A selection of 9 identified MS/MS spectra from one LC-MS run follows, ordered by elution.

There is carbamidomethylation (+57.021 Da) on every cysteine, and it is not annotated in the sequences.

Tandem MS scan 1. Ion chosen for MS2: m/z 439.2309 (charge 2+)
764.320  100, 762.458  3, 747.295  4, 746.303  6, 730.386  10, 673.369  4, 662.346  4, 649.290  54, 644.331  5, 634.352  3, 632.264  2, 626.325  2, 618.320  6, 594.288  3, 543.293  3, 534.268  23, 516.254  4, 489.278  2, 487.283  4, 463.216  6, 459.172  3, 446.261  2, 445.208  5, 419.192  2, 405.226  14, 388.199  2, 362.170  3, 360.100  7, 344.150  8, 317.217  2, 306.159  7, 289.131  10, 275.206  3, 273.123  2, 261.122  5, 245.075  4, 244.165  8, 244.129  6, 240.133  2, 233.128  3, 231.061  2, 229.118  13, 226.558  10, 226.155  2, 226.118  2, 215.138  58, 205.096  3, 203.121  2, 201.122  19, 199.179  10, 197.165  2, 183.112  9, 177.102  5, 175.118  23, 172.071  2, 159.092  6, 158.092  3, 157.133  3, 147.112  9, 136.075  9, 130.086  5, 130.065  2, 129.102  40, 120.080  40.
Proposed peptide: FGWDKPK
Probability correct: 90%
Formula: C43H60N10O10
Bonds covered: 5 of 6
Organism: Fervidobacterium pennivorans
Order not fixed by the main ion series: D4-K5
Identified fragments: 147.112 y1 | 244.165 y2 | 487.283 y4 | 673.369 y5 | 730.386 y6 | 205.096 b2 | 129.102 y1-H2O | 130.086 y1-NH3 | 226.155 y2-H2O | 177.102 a2 | 120.080 imm F | 159.092 imm W

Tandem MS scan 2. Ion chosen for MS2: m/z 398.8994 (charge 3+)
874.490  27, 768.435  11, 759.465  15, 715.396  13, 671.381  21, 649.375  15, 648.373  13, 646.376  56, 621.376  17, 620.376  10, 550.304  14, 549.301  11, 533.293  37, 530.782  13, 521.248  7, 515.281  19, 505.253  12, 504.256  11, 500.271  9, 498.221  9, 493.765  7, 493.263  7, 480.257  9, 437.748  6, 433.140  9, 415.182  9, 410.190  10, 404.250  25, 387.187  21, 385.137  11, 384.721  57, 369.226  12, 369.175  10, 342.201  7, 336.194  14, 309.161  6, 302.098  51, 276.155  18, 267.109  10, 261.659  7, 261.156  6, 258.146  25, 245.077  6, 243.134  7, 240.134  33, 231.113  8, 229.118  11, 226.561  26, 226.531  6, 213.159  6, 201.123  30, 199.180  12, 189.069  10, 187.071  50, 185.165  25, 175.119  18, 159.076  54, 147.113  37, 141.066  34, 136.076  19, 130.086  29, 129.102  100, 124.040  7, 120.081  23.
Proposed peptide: IVVDPPDVKGR
Probability correct: 90%
Formula: C53H91N15O16
Bonds covered: 4 of 10
Organism: Fervidobacterium pennivorans
Order not fixed by the main ion series: I1-V2, V3-D4, P6-G10
Identified fragments: 175.119 y1 | 671.381 y6 | 336.194 y6^2 | 768.435 y7 | 384.721 y7^2 | 213.159 b2 | 185.165 a2
Likely also present: MGEDILEKEK, charge 3, m/z 397.87; its peaks: 147.113 y1 | 189.069 b2 | 276.155 y2 | 404.250 y3 | 433.140 b4 | 533.293 y4 | 646.376 y5 | 759.465 y6 | 874.490 y7

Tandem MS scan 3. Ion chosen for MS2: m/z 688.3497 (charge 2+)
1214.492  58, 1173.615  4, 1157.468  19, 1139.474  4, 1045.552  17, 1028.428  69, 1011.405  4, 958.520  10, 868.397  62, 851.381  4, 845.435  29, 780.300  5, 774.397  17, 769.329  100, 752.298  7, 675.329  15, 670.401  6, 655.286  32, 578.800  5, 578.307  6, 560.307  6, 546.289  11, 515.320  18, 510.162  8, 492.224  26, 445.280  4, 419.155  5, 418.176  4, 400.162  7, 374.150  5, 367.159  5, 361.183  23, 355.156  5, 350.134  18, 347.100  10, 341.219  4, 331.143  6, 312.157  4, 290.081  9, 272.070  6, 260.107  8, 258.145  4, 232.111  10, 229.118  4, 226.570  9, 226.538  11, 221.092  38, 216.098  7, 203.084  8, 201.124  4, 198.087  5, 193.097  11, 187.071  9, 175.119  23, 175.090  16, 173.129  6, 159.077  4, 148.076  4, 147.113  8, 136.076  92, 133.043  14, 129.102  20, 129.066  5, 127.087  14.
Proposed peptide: AMQSLAVEGNVEK
Probability correct: 99%
Formula: C57H98N16O21S
Bonds covered: 8 of 12
Organism: Fervidobacterium pennivorans
Order not fixed by the main ion series: A1-M2, G9-E12
Identified fragments: 147.113 y1 | 546.289 y5 | 675.329 y6 | 774.397 y7 | 845.435 y8 | 958.520 y9 | 1045.552 y10 | 1173.615 y11 | 203.084 b2 | 331.143 b3 | 418.176 b4 | 129.102 y1-H2O | 258.145 y2-H2O | 578.307 y11-H2O^2 | 578.800 y11-NH3^2 | 400.162 b4-H2O | 175.090 a2
Likely also present: YGECVNYMGER, charge 2, m/z 689.28; its peaks: 175.119 y1 | 221.092 b2 | 350.134 b3 | 361.183 y3 | 492.224 y4 | 510.162 b4 | 655.286 y5 | 769.329 y6 | 868.397 y7 | 1028.428 y8 | 1157.468 y9 | 1214.492 y10

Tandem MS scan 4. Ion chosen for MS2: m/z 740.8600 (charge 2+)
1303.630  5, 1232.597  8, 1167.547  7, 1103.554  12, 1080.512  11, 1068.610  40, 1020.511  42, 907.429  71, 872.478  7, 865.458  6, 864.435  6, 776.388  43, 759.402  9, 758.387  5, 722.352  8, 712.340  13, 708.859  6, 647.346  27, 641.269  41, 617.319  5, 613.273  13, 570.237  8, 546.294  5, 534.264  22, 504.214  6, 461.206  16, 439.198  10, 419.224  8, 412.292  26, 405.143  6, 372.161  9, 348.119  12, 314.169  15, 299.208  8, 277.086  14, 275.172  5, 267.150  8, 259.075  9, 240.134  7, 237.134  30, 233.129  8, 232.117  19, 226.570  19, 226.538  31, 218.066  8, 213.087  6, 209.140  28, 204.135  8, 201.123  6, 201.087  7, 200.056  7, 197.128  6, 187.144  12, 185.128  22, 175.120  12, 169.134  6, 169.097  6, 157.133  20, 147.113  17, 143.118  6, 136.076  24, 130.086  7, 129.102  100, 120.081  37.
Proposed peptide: IAEM[Oxidation]IMELSNSAR
Probability correct: 99%
Formula: C60H105N17O22S2
Bonds covered: 8 of 12
Organism: Fervidobacterium pennivorans
Order not fixed by the main ion series: I1-A2, S9-A12
Identified fragments: 175.120 y1 | 534.264 y5 | 647.346 y6 | 776.388 y7 | 907.429 y8 | 1020.511 y9 | 1167.547 y10 | 185.128 b2 | 314.169 b3 | 461.206 b4 | 1103.554 y10-CH4SO | 1232.597 y11-CH4SO | 1303.630 y12-CH4SO | 157.133 a2 | 708.859 prec-CH4SO^2

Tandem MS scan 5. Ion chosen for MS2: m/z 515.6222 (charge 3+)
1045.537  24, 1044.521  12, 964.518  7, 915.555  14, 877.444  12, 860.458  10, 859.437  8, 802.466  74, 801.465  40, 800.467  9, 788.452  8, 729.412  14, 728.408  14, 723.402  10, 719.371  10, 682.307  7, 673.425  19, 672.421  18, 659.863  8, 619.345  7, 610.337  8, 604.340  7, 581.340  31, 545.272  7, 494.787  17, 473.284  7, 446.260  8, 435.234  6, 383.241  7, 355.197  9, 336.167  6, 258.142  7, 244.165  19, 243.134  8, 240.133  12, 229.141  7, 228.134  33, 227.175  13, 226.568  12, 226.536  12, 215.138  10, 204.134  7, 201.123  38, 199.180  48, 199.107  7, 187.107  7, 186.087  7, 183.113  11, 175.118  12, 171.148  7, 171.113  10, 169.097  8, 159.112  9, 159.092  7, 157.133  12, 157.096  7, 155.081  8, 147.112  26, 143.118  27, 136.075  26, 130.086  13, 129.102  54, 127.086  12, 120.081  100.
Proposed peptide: VSALEEKLDALTQK
Probability correct: 90%
Formula: C67H117N17O24
Bonds covered: 5 of 13
Organism: Fervidobacterium pennivorans
Order not fixed by the main ion series: L4-K7, L8-Q13
Identified fragments: 147.112 y1 | 788.452 y7 | 723.402 y13^2 | 187.107 b2 | 258.142 b3 | 129.102 y1-H2O | 130.086 y1-NH3 | 169.097 b2-H2O | 240.133 b3-H2O | 159.112 a2

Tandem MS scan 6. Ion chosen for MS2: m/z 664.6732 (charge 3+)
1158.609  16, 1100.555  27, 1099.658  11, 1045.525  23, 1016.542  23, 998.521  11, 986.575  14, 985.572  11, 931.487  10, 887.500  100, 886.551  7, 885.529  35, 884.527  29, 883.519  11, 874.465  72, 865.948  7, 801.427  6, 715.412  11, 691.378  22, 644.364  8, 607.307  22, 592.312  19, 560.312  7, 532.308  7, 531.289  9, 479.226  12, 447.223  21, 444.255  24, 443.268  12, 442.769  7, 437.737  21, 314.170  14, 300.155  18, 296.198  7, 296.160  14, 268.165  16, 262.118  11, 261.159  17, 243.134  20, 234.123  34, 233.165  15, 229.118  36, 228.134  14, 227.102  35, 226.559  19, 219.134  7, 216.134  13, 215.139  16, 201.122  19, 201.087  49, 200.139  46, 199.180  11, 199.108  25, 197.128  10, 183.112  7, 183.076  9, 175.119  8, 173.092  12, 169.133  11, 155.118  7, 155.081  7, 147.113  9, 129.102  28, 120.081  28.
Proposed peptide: NFEEVSKINSEAINELR
Probability correct: 99%
Formula: C85H138N24O31
Bonds covered: 8 of 16
Organism: Fervidobacterium pennivorans
Order not fixed by the main ion series: N1-F2, E4-K7, S10-E11, A12-I13, N14-L16
Identified fragments: 175.119 y1 | 531.289 y4 | 715.412 y6 | 931.487 y8 | 1045.525 y9 | 1158.609 y10 | 801.427 y14^2 | 865.948 y15^2 | 262.118 b2 | 234.123 a2 | 120.081 imm F

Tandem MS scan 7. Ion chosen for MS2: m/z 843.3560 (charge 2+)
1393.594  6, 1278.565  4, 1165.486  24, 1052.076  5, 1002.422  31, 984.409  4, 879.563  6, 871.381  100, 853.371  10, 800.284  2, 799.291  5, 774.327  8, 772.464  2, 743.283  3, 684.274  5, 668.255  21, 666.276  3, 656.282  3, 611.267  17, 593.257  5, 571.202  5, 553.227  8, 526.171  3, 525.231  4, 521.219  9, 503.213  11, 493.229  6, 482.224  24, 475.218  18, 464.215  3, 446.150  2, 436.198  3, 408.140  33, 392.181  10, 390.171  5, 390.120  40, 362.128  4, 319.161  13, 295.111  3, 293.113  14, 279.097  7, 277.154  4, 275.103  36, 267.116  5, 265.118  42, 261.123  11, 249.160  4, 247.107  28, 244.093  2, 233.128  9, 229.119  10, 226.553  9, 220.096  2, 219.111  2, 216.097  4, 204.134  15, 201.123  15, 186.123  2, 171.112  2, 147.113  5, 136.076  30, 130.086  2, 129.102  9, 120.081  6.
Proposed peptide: EYDIYMPYEYDGK
Probability correct: 99%
Formula: C78H104N14O26S
Bonds covered: 11 of 12
Organism: Fervidobacterium pennivorans
Order not fixed by the main ion series: E1-Y2
Identified fragments: 147.113 y1 | 204.134 y2 | 319.161 y3 | 482.224 y4 | 611.267 y5 | 774.327 y6 | 871.381 y7 | 436.198 y7^2 | 1002.422 y8 | 1165.486 y9 | 1278.565 y10 | 1393.594 y11 | 293.113 b2 | 408.140 b3 | 521.219 b4 | 129.102 y1-H2O | 130.086 y1-NH3 | 186.123 y2-H2O | 464.215 y4-H2O | 593.257 y5-H2O | 853.371 y7-H2O | 984.409 y8-H2O | 275.103 b2-H2O | 503.213 b4-H2O | 666.276 b5-H2O | 265.118 a2 | 493.229 a4 | 201.123 internal DI-CO | 229.119 internal DI | 233.128 internal PY-CO | 249.160 internal IY-CO | 261.123 internal PY | 267.116 internal YM-CO | 277.154 internal IY | 279.097 internal YD | 295.111 internal YM | 392.181 internal YDI | 553.227 internal PYEY | 571.202 internal YEYD | 668.255 internal PYEYD | 136.076 imm Y

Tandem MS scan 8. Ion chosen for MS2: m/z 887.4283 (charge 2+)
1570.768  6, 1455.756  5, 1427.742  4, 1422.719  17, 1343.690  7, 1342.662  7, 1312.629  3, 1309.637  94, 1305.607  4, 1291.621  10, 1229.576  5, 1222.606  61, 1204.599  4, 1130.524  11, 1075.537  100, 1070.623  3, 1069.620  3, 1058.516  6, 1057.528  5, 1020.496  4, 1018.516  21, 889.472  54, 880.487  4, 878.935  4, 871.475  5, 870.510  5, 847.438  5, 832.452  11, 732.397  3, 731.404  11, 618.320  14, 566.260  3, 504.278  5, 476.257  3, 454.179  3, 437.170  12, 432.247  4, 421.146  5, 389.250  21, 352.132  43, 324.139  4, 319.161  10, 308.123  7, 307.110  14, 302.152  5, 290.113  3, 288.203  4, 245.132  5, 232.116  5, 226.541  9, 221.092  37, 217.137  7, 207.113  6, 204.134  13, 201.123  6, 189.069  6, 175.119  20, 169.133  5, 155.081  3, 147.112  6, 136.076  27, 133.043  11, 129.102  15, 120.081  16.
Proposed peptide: YGMLSFGEGTINDTIR
Probability correct: 99%
Formula: C77H120N20O26S
Bonds covered: 14 of 15
Organism: Fervidobacterium pennivorans
Order not fixed by the main ion series: Y1-G2
Identified fragments: 175.119 y1 | 288.203 y2 | 389.250 y3 | 504.278 y4 | 618.320 y5 | 731.404 y6 | 832.452 y7 | 889.472 y8 | 1018.516 y9 | 1075.537 y10 | 1222.606 y11 | 1309.637 y12 | 1422.719 y13 | 221.092 b2 | 352.132 b3 | 1057.528 y10-H2O | 1058.516 y10-NH3 | 1204.599 y11-H2O | 1291.621 y12-H2O | 324.139 a3 | 189.069 internal GM | 201.123 internal LS | 217.137 internal ML-CO | 245.132 internal ML | 302.152 internal GML | 120.081 imm F | 136.076 imm Y

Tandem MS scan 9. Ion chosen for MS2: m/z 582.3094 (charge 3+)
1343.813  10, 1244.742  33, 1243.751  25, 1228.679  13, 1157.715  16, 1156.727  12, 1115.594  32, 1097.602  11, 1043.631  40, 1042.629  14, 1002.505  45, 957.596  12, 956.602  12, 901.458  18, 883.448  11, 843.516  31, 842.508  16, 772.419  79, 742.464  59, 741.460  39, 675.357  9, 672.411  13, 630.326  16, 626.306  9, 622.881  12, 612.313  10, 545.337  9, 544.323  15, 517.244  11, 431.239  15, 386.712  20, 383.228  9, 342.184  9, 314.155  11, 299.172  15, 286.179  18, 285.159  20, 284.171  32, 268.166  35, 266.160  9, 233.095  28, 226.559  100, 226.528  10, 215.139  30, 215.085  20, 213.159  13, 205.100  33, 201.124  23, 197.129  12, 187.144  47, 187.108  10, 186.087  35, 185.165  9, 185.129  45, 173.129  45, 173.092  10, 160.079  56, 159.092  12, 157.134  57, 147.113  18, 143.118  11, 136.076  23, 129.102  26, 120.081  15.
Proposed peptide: MTVGQILTEPMLFHK
Probability correct: 99%
Formula: C79H129N19O21S2
Bonds covered: 11 of 14
Organism: Fervidobacterium pennivorans
Order not fixed by the main ion series: M1-T2, V3-Q5
Identified fragments: 147.113 y1 | 284.171 y2 | 431.239 y3 | 544.323 y4 | 675.357 y5 | 772.419 y6 | 386.712 y6^2 | 901.458 y7 | 1002.505 y8 | 1115.594 y9 | 1228.679 y10 | 233.095 b2 | 517.244 b5 | 630.326 b6 | 129.102 y1-H2O | 266.160 y2-H2O | 883.448 y7-H2O | 215.085 b2-H2O | 314.155 b3-H2O | 612.313 b6-H2O | 205.100 a2 | 299.172 internal GQI | 342.184 internal PML | 120.081 imm F

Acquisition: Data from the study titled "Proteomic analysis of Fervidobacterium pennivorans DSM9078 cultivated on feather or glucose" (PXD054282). This one is from Fervidobacterium pennivorans DSM 9078. The sample: strain: DSM 9078; genome: CP003260. Enzyme used for proteolysis: trypsin. Instrument of acquisition: Orbitrap Exploris 480.